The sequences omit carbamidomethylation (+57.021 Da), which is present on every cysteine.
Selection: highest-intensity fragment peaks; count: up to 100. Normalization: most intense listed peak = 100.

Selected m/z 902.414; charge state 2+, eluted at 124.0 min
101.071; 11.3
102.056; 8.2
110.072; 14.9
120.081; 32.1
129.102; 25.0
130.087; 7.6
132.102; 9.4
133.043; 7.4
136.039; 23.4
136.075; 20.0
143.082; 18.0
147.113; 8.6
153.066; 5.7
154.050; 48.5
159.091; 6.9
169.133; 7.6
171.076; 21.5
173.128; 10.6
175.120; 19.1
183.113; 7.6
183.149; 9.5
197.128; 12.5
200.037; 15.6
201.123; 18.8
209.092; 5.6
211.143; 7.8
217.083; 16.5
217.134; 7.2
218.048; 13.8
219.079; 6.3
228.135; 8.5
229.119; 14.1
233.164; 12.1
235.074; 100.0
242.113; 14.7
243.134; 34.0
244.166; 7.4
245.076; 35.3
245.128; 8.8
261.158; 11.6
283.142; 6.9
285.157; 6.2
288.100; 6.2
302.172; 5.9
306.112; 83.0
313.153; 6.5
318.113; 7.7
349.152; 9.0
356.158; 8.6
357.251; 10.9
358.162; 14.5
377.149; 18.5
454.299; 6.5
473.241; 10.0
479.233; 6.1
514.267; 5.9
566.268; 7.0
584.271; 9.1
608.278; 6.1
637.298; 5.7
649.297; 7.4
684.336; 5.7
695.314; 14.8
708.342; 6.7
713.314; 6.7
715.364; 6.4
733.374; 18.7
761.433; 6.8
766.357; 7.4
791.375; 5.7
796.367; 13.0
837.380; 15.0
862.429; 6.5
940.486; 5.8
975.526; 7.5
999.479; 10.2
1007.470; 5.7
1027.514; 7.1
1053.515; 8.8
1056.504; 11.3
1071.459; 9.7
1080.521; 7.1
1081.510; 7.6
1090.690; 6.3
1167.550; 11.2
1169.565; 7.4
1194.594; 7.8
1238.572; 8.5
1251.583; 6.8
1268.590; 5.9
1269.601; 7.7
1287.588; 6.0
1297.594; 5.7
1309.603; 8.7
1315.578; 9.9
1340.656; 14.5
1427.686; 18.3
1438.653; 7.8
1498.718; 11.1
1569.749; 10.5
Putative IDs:
* SM[Oxidation]AASGNLGHT[Formyl]PFLDEL (0.90)
Formula: C77H118N20O28S; Monoisotopic mass: 1802.8145 Da; Intensity explained: 43%; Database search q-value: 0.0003; From protein: Cytochrome b-c1 complex subunit 2, mitochondrial (Uqcrc2, Q9DB77); Protein positions: 437-453; Organism: Mus musculus; Order not shown by the fragments: S1-M2, G6-N7, P12-F13, L14-E16
Assigned peaks:
ion	m/z
y1	132.102
y6	733.374
y7	862.429
y8	999.479
y9	1056.504
y10	1169.565
y12	1340.656
y13	1427.686
y14	1498.718
y15	1569.749
b2	235.074
b3	306.112
b4	377.149
b11	1071.459
b13	1315.578
y2-H2O	243.134
y3-H2O	358.162
y6-H2O	715.364
b2-CH4SO	171.076
b3-CH4SO	242.113
b3-H2O	288.100
b4-CH4SO	313.153
b8-CH4SO	684.336
b13-CH4SO	1251.583
b13-H2O++	649.297
a4	349.152
a13	1287.588
internal GNL	285.157
internal PFLD	473.241
E immonium	102.056
H immonium	110.072
F immonium	120.081

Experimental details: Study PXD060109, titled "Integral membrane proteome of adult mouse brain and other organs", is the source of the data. The sample comes from Mus musculus. Recorded for this sample: genotype: wild type; material: heart; extract: integral membrane fraction (carbonate-extracted); time: adult. Digestion protease: trypsin.